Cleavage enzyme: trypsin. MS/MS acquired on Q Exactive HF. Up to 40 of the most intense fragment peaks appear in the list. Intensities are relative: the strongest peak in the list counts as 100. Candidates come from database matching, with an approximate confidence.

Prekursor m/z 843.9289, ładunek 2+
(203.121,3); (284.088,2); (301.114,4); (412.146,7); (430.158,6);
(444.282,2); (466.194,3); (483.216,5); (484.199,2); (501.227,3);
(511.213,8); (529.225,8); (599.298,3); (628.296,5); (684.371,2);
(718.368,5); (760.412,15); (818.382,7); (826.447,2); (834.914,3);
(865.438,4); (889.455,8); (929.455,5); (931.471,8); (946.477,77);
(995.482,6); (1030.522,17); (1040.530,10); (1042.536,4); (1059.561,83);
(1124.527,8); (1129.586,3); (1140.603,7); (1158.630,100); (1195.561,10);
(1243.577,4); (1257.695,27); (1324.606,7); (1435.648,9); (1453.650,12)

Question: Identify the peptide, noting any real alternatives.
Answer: EGDQVVIGEC[Carbamidomethyl]RPLSK, probability 0.99

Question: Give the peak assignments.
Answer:
284.088 → b3-H2O
301.114 → internal-GDQ
412.146 → b4-H2O
430.158 → b4
444.282 → y4
501.227 → a5
511.213 → b5-H2O
529.225 → b5
628.296 → b6
684.371 → y12-H2O^2
760.412 → y6
834.914 → prec-H2O^2
889.455 → y7
929.455 → y8-NH3
946.477 → y8
1042.536 → y9-NH3
1059.561 → y9
1158.630 → y10
1243.577 → b11
1257.695 → y11